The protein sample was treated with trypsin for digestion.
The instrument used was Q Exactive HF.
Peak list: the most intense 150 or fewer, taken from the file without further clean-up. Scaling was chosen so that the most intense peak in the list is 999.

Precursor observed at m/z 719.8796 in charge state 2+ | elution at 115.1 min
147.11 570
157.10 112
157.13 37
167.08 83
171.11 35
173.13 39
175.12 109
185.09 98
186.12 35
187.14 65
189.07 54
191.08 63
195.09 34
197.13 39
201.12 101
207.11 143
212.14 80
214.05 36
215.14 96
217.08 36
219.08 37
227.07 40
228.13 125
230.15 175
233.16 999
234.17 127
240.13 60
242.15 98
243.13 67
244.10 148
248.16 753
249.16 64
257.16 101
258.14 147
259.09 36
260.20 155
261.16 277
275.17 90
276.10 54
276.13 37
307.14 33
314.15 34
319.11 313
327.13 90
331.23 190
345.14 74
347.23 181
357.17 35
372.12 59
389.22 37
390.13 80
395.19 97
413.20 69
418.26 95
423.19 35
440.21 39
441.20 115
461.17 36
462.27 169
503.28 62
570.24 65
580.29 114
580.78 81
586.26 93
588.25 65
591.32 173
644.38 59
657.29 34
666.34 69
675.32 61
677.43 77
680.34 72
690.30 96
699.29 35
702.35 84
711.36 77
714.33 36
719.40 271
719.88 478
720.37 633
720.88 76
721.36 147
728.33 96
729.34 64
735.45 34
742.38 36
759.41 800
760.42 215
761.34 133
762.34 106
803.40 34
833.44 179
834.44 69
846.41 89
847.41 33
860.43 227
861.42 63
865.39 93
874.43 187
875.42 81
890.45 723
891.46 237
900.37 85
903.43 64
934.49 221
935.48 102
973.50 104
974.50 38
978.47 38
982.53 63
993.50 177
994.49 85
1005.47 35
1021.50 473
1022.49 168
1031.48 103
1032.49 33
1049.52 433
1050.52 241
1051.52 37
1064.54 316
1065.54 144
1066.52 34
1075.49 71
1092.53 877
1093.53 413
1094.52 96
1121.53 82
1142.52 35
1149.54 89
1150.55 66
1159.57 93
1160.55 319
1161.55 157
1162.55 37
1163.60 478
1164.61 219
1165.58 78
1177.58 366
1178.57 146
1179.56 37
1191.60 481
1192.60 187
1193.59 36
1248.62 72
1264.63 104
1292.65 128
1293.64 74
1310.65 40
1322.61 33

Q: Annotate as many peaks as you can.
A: y1+ at 147.11; y2-H2O+ at 230.15; y2+ at 248.16; y2+ 13C at 249.16; y3+ at 347.23; y4+ at 418.26; y6+ at 680.34; precursor-NH3++ at 711.36; precursor++ at 719.88; b6-NH3+ at 742.38; b6+ at 759.41; b6+ 13C at 760.42; b7+ at 890.45; b7+ 13C at 891.46; a8+ at 993.50; b8+ at 1021.50; b8+ 13C at 1022.49; a9+ at 1064.54; a9+ 13C at 1065.54; b9+ at 1092.53; b9+ 13C at 1093.53; a10+ at 1163.60; a10+ 13C at 1164.61; b10+ at 1191.60; b10+ 13C at 1192.60; b10+ 13C2 at 1193.59; y11-H2O+ at 1264.63; b11+ at 1292.65

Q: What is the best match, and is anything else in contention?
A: RLNIFDMMAVTK
Assignment confidence: 0.99
Other candidates: none

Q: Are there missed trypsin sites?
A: Missed after R1; count 1.

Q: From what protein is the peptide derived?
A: Small ribosomal subunit protein mS31 (MRPS31, Q92665), residues 255 to 266.

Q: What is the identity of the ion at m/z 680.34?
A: That's y6+ at m/z 680.34, in other words the last 6 residues (MMAVTK), charge 1+.

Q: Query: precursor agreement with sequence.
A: theoretical_mz=719.8809; error=-1.8 ppm.